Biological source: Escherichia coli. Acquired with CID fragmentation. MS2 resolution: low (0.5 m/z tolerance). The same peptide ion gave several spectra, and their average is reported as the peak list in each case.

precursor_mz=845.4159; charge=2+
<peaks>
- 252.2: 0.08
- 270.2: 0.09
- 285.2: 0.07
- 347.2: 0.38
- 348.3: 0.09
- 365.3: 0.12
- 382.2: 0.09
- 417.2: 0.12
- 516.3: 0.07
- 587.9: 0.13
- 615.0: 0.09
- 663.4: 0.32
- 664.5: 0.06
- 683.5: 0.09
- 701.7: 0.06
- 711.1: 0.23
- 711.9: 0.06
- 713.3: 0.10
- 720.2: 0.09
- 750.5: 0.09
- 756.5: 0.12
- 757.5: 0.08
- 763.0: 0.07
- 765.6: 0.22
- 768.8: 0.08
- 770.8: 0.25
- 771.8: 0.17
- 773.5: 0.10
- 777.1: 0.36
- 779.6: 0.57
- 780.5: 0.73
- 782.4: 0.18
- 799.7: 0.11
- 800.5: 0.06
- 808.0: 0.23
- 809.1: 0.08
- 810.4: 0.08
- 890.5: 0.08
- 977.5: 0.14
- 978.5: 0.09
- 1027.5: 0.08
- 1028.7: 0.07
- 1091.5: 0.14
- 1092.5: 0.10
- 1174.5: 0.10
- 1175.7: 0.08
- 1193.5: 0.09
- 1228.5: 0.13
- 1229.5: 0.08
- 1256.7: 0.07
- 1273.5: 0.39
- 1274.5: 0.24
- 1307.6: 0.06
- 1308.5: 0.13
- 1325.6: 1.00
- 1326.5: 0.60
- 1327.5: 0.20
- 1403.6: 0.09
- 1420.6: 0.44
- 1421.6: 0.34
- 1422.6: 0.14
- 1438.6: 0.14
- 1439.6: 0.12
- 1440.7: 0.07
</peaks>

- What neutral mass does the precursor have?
  Taking the proton mass 1.00728 off the m/z and then multiplying by 2 gives 1688.817 Da.

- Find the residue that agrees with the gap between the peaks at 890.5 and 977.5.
  The interval measures 87.0 and matches serine (S), residue mass 87.0.

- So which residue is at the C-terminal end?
  Glycine (G).

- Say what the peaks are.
  270.2 -> y(3)+ | 347.2 -> b(3)-H2O+ | 365.3 -> b(3)+ | 417.2 -> y(4)+ | 516.3 -> y(5)+ | 587.9 -> b(10)++ | 615.0 -> y(11)++ | 663.4 -> y(6)+ or y(12)++ | 713.3 -> b(6)+ | 777.1 -> y(7)+ or y(14)++ | 779.6 -> b(13)++ | 782.4 -> b(7)-H2O+ | 808.0 -> b(14)++ | 890.5 -> y(8)+ | 977.5 -> y(9)+ | 978.5 -> y(9)+ isotope | 1027.5 -> b(9)+ | 1091.5 -> y(10)+ | 1092.5 -> y(10)+ isotope | 1174.5 -> b(10)+ | 1175.7 -> b(10)+ isotope | 1228.5 -> y(11)+ | 1229.5 -> y(11)+ isotope | 1256.7 -> b(11)-NH3+ | 1273.5 -> b(11)+ | 1274.5 -> b(11)+ isotope | 1307.6 -> y(12)-H2O+ | 1308.5 -> y(12)-NH3+ | 1325.6 -> y(12)+ | 1326.5 -> y(12)+ isotope | 1403.6 -> b(12)-NH3+ | 1420.6 -> b(12)+ | 1421.6 -> b(12)+ isotope | 1438.6 -> y(13)+ | 1439.6 -> y(13)+ isotope

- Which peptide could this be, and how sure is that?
  - HNLPHNSLNFVFHGG: 99%

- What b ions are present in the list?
  b3, b6, b9, b10, b11, b12, b13 and b14.